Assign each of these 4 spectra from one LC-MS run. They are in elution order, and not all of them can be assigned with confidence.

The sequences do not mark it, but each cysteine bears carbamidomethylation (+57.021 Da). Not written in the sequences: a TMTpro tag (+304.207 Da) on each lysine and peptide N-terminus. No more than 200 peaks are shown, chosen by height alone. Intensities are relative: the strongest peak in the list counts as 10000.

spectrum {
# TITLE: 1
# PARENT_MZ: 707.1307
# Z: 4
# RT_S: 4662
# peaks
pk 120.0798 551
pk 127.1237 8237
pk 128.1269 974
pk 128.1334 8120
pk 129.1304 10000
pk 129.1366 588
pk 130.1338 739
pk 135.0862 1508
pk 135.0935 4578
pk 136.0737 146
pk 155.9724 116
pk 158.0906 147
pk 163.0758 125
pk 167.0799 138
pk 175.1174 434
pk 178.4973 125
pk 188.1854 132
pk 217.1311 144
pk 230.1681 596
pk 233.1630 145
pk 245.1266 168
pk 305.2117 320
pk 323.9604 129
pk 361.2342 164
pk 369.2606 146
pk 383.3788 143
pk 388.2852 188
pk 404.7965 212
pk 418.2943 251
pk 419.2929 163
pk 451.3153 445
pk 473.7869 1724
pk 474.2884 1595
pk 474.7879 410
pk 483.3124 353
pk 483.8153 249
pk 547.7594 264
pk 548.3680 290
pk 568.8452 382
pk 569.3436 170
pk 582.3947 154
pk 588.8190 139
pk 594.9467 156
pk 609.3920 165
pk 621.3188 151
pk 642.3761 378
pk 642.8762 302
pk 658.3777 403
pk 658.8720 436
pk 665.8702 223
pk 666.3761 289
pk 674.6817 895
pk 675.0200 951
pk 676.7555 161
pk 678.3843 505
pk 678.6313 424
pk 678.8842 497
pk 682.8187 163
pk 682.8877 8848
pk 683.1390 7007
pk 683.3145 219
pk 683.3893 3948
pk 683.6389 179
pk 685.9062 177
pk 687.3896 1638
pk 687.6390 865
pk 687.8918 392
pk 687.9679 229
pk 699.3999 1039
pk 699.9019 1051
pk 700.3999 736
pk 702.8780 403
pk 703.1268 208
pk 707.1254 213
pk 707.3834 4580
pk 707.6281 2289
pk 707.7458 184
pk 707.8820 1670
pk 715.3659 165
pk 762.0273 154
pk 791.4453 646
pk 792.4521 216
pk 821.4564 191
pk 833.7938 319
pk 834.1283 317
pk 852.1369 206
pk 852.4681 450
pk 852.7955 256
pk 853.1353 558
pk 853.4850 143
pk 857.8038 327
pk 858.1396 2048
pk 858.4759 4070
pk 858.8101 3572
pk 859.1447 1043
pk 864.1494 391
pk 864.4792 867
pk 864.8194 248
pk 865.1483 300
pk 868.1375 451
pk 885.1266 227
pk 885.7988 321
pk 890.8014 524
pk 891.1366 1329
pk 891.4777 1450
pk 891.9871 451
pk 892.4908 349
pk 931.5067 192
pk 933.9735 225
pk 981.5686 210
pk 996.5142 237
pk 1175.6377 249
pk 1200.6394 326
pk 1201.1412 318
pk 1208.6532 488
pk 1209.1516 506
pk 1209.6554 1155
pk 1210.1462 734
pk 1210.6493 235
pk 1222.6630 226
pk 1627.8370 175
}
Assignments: y1 (175.1174), y3^2 (361.2342), y5^2 (473.7869), b1^2 (369.2606), b3^2 (483.3124), b5^2 (568.8452), b6^2 (642.3761), b7^2 (699.3999), b9^2 (821.4564), y1-NH3 (158.0906), y9-H3PO4^2 (665.8702), precursor-NH3^4 (702.8780), imm(F) (120.0798), intact tag (305.2117), reporter ion (127.1237), reporter ion (128.1269), reporter ion (128.1334), reporter ion (129.1304), reporter ion (129.1366), reporter ion (130.1338), y5^2+i (474.2884), y5^2+2i (474.7879), b3^2+i (483.8153), b5^2+i (569.3436), b6^2+i (642.8762), y9-H3PO4^2+i (666.3761), b7^2+i (699.9019), b7^2+2i (700.3999), precursor-NH3^4+i (703.1268)
Candidates, best first: {"KVEGNFNPFAS[Phospho]PQKNR": "90%"}
Molecular formula: C105[13C]21H201N28[15N]6O36P
Calculated mass: 2824.5207 Da
Bond coverage: 9 of 15
Measured neutral mass: 2824.494 Da

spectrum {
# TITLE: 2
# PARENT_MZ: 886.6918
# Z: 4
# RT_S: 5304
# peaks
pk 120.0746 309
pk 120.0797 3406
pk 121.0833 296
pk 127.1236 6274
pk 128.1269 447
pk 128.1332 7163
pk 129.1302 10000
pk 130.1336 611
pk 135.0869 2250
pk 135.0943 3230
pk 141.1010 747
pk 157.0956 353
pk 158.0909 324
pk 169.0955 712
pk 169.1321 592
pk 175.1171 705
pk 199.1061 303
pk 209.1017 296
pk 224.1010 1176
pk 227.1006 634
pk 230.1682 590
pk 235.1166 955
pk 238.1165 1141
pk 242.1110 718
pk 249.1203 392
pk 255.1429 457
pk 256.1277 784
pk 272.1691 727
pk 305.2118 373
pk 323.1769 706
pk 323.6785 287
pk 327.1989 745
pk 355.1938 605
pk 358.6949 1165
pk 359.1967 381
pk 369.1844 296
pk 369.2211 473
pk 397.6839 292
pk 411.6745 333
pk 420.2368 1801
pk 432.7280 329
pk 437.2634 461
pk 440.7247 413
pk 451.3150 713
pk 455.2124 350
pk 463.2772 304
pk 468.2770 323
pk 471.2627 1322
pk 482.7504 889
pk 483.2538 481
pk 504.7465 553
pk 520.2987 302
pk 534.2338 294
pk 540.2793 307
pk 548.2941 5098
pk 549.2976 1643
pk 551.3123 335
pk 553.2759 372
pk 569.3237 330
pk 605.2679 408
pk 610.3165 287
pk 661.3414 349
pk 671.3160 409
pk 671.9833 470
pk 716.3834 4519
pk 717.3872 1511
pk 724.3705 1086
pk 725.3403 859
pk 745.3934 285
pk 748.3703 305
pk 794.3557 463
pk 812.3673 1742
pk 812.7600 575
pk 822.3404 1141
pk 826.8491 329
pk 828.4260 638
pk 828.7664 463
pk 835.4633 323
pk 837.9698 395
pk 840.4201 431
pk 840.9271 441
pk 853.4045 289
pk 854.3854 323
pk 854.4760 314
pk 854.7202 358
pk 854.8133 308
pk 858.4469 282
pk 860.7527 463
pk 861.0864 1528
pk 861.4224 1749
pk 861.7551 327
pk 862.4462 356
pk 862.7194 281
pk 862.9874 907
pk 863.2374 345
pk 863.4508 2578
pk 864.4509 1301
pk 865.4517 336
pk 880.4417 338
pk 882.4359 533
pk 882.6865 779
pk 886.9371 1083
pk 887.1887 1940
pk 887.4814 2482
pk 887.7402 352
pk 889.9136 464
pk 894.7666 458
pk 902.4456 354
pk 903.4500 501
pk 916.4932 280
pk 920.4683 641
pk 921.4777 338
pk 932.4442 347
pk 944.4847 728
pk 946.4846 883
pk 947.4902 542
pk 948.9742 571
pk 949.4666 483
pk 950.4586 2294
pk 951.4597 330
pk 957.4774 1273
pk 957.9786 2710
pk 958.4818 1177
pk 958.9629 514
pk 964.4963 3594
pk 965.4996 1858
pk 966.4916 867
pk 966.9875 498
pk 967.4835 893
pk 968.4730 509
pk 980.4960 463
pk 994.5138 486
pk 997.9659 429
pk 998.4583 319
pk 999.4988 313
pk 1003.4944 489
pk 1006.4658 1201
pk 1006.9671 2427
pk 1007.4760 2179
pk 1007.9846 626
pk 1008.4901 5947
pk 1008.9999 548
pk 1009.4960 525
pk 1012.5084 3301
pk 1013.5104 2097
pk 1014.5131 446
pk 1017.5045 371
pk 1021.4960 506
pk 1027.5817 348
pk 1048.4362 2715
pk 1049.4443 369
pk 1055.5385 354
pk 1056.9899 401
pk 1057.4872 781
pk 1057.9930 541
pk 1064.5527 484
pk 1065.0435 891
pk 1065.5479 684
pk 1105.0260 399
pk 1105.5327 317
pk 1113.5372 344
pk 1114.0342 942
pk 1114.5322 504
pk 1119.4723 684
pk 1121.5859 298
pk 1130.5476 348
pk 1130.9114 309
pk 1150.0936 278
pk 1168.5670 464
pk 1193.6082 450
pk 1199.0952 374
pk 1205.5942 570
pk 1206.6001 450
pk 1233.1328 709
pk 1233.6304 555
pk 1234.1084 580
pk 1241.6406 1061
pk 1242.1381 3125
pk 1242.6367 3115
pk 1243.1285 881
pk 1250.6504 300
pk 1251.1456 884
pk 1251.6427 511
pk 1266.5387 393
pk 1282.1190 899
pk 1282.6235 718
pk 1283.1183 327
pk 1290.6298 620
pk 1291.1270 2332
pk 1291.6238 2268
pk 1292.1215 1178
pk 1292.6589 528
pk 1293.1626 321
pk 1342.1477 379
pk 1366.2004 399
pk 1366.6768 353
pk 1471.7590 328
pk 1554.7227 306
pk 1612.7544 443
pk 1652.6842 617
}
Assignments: y1 (175.1171), y2 (272.1691), y10 (1012.5084), y19^2 (1006.4658), y19^3 (671.3160), y20^2 (1056.9899), y21^2 (1113.5372), y25^2 (1290.6298), y25^3 (860.7527), b1 (420.2368), b2 (548.2941), b4 (716.3834), b5 (863.4508), b6 (964.4963), b9 (1205.5942), y1-NH3 (158.0909), y2-NH3 (255.1429), y3-NH3 (369.1844), y8-H2O (840.4201), y15-H3PO4^2 (748.3703), y19-H3PO4^2 (957.4774), y21-H3PO4^2 (1064.5527), y21-NH3^2 (1105.0260), y25-H3PO4^2 (1241.6406), y25-NH3^2 (1282.1190), b6-H2O (946.4846), a2 (520.2987), precursor-NH3^4 (882.4359), internal-PSG-H2O (224.1010), internal-PSG (242.1110), internal-PSGI (355.1938), internal-PSGIL (468.2770), internal-PSGILT (569.3237), imm(F) (120.0797), intact tag (305.2118), reporter ion (127.1236), reporter ion (128.1269), reporter ion (128.1332), reporter ion (129.1302), reporter ion (130.1336), imm(F)+i (121.0833), b2+i (549.2976), b4+i (717.3872), b5+i (864.4509), b5+2i (865.4517), precursor-NH3^4+i (882.6865), b6-H2O+i (947.4902), y19-H3PO4^2+i (957.9786), y19-H3PO4^2+2i (958.4818), b6+i (965.4996), y19^2+i (1006.9671), y19^2+2i (1007.4760), y19^2+3i (1007.9846), y10+i (1013.5104), y10+2i (1014.5131), y20^2+i (1057.4872), y20^2+2i (1057.9930), y21-NH3^2+i (1105.5327), b9+i (1206.6001), y25-NH3^2+i (1282.6235), y25-NH3^2+2i (1283.1183)
Candidates, best first: {"DQPAFTPSGILTPHALGSRNS[Phospho]PGSQVASNPR": "75%", "DQPAFTPSGILTPHALGS[Phospho]RNSPGSQVASNPR": "10%"}
These differ only in where the modification sits.
Organism: Homo sapiens
Measured neutral mass: 3542.738 Da

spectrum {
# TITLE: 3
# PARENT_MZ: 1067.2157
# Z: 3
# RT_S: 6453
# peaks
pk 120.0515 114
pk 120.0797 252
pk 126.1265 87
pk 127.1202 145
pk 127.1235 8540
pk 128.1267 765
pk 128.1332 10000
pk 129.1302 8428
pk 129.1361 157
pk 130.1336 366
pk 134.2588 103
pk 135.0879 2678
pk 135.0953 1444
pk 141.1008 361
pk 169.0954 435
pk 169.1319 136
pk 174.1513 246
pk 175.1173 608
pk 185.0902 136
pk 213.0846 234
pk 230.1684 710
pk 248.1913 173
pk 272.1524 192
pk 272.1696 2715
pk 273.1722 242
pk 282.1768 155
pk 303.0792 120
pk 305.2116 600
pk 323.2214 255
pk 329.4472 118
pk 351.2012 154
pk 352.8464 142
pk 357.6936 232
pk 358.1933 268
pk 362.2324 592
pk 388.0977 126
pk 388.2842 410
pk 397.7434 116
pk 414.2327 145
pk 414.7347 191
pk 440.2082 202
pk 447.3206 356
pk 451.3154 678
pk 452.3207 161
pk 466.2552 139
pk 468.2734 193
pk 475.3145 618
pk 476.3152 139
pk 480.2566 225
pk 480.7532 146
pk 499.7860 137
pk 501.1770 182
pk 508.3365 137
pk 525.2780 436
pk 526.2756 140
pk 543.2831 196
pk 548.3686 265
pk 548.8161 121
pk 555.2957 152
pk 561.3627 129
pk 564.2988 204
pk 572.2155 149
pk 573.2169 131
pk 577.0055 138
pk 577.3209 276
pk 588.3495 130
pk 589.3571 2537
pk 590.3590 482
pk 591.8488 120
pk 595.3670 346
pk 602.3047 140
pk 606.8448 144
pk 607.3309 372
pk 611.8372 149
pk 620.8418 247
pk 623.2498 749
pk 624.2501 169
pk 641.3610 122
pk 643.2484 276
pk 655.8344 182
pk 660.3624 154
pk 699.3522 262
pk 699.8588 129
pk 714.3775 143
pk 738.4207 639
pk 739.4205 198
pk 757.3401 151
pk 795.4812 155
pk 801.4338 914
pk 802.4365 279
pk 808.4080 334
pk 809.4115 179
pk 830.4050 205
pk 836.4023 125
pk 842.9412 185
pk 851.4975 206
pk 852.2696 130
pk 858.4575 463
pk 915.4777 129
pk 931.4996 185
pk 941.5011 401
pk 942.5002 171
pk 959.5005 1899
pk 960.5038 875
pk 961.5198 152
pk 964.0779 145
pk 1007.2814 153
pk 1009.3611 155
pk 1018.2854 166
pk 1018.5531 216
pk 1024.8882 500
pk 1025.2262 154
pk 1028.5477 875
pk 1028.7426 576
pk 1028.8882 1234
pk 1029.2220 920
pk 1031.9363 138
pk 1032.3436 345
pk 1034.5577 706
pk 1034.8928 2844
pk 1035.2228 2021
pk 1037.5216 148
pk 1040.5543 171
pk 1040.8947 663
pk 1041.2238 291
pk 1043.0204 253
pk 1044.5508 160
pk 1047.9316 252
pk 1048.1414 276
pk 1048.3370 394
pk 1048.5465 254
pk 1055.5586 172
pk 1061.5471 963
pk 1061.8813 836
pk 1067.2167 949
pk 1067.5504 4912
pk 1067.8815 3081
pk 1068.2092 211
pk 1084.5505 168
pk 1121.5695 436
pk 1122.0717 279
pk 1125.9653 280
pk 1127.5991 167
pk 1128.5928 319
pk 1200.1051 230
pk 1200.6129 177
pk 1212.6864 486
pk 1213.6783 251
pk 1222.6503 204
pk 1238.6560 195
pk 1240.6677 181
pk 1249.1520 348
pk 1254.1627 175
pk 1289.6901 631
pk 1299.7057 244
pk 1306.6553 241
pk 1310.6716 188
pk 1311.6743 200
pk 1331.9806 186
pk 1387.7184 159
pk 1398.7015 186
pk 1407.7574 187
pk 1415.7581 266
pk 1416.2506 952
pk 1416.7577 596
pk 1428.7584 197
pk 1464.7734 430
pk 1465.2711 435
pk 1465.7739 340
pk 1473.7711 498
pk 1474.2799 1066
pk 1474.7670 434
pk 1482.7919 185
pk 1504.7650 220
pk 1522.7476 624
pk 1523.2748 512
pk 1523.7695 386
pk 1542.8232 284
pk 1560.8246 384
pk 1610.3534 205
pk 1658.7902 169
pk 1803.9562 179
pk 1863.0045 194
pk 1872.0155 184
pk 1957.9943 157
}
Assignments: y1 (175.1173), y2 (272.1696), y5 (623.2498), y6 (1055.5586), y9 (1310.6716), y9^2 (655.8344), y10^2 (699.3522), y13 (1658.7902), y21^2 (1200.1051), b1 (362.2324), b2 (475.3145), b3 (589.3571), b5 (801.4338), b6 (858.4575), b7 (959.5005), b9 (1127.5991), b10 (1240.6677), b12 (1428.7584), y5-H3PO4 (525.2780), y9-H3PO4 (1212.6864), y9-H3PO4^2 (606.8448), y10-H3PO4 (1299.7057), y13-H3PO4 (1560.8246), y16-H3PO4^2 (931.4996), b7-H2O (941.5011), b10-H2O (1222.6503), b24-H3PO4^2 (1415.7581), b25-NH3^2 (1504.7650), a2 (447.3206), a3 (561.3627), precursor-H3PO4^3 (1034.5577), precursor-NH3^3 (1061.5471), precursor^3 (1067.2167), internal-PA-CO (141.1008), internal-PA (169.0954), internal-SP (185.0902), internal-PD (213.0846), internal-PAL (282.1768), internal-LNPD (440.2082), imm(F) (120.0797), intact tag (305.2116), reporter ion (126.1265), reporter ion (127.1202), reporter ion (127.1235), reporter ion (128.1267), reporter ion (128.1332), reporter ion (129.1302), reporter ion (129.1361), reporter ion (130.1336), y2+i (273.1722), b2+i (476.3152), b3+i (590.3590), y5+i (624.2501), y10^2+i (699.8588), b5+i (802.4365), b7-H2O+i (942.5002), b7+i (960.5038), precursor-NH3^3+i (1061.8813), y21^2+i (1200.6129), y9+i (1311.6743)
Candidates, best first: {"GLNPDGTPALSTLGGFSPASKPSS[Phospho]PR": "95%"}
Molecular formula: C125[13C]14H226N33[15N]4O46P
Calculated mass: 3198.6571 Da
Bond coverage: 16 of 25
Measured neutral mass: 3198.625 Da

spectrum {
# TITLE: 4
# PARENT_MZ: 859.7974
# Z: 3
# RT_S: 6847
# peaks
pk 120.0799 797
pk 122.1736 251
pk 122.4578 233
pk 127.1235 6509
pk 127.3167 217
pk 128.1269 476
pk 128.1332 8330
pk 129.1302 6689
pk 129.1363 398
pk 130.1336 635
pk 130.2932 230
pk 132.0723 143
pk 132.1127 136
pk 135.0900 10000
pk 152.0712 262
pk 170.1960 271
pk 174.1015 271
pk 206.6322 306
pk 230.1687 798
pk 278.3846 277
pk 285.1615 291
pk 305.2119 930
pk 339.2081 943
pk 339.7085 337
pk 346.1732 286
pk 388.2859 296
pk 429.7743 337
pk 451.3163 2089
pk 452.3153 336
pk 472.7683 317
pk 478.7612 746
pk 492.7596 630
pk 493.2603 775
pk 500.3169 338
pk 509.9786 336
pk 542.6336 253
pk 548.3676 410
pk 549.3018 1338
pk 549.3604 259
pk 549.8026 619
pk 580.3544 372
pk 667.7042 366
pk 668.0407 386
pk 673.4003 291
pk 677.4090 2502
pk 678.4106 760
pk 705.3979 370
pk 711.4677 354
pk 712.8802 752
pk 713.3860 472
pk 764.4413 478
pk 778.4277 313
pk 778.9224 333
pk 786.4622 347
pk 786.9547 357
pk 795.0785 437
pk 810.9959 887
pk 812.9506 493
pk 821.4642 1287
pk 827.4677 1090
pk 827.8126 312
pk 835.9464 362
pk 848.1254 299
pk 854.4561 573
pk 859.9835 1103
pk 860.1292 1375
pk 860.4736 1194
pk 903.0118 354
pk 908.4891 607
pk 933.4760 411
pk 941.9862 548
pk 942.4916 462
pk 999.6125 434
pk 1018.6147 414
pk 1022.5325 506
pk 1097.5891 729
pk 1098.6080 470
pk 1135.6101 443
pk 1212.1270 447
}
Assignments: y1 (451.3163), y2 (580.3544), y3 (677.4090), y3^2 (339.2081), y4 (764.4413), y5 (821.4642), y6 (908.4891), y7 (1022.5325), y8 (1135.6101), b6^2 (492.7596), b7 (1097.5891), b7^2 (549.3018), b11^2 (778.4277), b7-H3PO4 (999.6125), b7-H3PO4^2 (500.3169), b10-H2O^2 (712.8802), b12-H3PO4^2 (786.4622), b15-H2O^2 (941.9862), internal-PFT (346.1732), imm(F) (120.0799), intact tag (305.2119), reporter ion (127.1235), reporter ion (128.1269), reporter ion (128.1332), reporter ion (129.1302), reporter ion (129.1363), reporter ion (130.1336), y3^2+i (339.7085), y1+i (452.3153), b6^2+i (493.2603), b7^2+i (549.8026), y3+i (678.4106), b10-H2O^2+i (713.3860), b11^2+i (778.9224), b15-H2O^2+i (942.4916)
Candidates, best first: {"SRS[Phospho]LGVLPFTLNSGSPEK": "55%", "S[Phospho]RSLGVLPFTLNSGSPEK": "40%"}
These differ only in where the modification sits.
Organism: Homo sapiens
Measured neutral mass: 2576.370 Da

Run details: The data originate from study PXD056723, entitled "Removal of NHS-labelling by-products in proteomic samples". The study's record names Homo sapiens and Bos taurus. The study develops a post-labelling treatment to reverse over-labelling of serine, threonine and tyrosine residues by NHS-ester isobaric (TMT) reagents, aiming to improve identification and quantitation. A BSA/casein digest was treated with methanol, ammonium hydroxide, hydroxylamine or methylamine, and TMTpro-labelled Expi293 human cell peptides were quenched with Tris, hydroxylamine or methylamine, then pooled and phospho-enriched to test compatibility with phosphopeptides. Recorded for this sample: strain: Expi293; material: cell line tryptic peptides; treatment: pooled quench conditions; extract: phosphopeptide enriched (Zr IMAC); pooled channels: Tris, hydroxylamine, methylamine quench. The proteins underwent trypsin digestion. MS2 spectra: HCD, acquired on Orbitrap Ascend.